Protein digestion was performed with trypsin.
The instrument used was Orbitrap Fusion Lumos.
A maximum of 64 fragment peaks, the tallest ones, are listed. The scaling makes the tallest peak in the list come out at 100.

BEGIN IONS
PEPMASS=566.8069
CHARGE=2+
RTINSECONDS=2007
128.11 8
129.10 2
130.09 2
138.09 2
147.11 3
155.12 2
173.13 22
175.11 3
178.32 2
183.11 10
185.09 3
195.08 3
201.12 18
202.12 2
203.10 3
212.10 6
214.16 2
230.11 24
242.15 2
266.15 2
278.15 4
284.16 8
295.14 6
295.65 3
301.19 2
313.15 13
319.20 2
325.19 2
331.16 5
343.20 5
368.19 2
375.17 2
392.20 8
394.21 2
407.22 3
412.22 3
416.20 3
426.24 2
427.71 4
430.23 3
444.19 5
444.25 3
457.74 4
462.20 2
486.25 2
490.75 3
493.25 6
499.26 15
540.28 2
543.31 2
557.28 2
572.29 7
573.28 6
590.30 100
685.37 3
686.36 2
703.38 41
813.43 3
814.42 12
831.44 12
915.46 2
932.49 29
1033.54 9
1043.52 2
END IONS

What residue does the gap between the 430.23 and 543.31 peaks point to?
Taking the difference yields 113.08, in agreement with leucine or isoleucine (L/I), residue mass 113.08.

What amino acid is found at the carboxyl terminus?
It is lysine (K).

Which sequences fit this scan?
VTTQLPTNMK (0.99)

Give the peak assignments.
147.11 y1
278.15 y2
392.20 y3
493.25 y4
590.30 y5
295.65 y5++
703.38 y6
831.44 y7
932.49 y8
1033.54 y9
201.12 b2
430.23 b4
543.31 b5
129.10 y1-H2O
130.09 y1-NH3
375.17 y3-NH3
572.29 y5-H2O
573.28 y5-NH3
685.37 y6-H2O
686.36 y6-NH3
813.43 y7-H2O
814.42 y7-NH3
407.22 y7-H2O++
915.46 y8-NH3
457.74 y8-H2O++
183.11 b2-H2O
284.16 b3-H2O
412.22 b4-H2O
173.13 a2
175.11 int TT-CO
185.09 int TT-H2O
203.10 int TT
212.10 int TQ-H2O
214.16 int QL-CO
230.11 int TQ
242.15 int QL
295.14 int PTN-H2O
313.15 int PTN
325.19 int TQL-H2O
331.16 int TTQ
343.20 int TQL
426.24 int LPTN
444.19 int PTNM
444.25 int TTQL

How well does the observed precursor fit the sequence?
Error +3.0 ppm vs. calculated m/z 566.8052.

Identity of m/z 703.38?
Peak at m/z 703.38, assigned y6: the last 6 residues (LPTNMK), charge 1+.

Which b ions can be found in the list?
b2, b4 and b5.